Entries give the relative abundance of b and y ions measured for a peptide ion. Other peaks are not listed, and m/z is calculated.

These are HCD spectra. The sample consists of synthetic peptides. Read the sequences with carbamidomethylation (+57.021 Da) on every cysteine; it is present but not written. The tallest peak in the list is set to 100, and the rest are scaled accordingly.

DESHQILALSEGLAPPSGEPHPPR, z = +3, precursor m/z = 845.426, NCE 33
175.119 (51) = y1; 369.224 (11) = y3; 487.246 (19) = y9++; 504.261 (6) = b9++; 535.773 (80) = y10++; 597.226 (17) = b5
603.336 (10) = y5; 640.810 (7) = b12++; 710.310 (18) = b6; 823.394 (19) = b7; 876.432 (7) = y8; 894.432 (23) = b8
973.485 (36) = y9; 1007.516 (26) = b9; 1070.538 (100) = y10; 1141.575 (16) = y11; 1280.612 (23) = b12; 1393.696 (5) = b13
1464.733 (8) = b14

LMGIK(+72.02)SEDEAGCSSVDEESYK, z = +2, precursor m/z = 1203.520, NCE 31
147.113 (11) = y1; 245.132 (17) = b2; 302.153 (35) = b3; 310.176 (14) = y2; 397.208 (40) = y3; 415.237 (5) = b4
526.251 (93) = y4; 602.282 (2) = b11++; 615.353 (16) = b5; 655.293 (8) = y5; 770.320 (27) = y6; 831.428 (100) = b7
869.389 (5) = y7; 946.455 (9) = b8; 956.421 (4) = y8; 1043.453 (19) = y9; 1075.498 (10) = b9; 1081.458 (6) = y19++

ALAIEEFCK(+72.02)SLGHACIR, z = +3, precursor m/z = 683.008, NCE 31
175.119 (21) = y1; 185.128 (100) = b2; 224.620 (2) = y3++; 256.166 (47) = b3; 288.203 (7) = y2; 328.668 (3) = y5++
357.179 (1) = y6++; 369.250 (3) = b4; 413.721 (7) = y7++; 498.292 (1) = b5; 627.335 (4) = b6; 637.311 (1) = y10++
656.330 (2) = y5; 667.837 (1) = b11++; 713.351 (17) = y6; 826.435 (1) = y7; 896.429 (1) = y14++; 913.467 (1) = y8
934.434 (1) = b8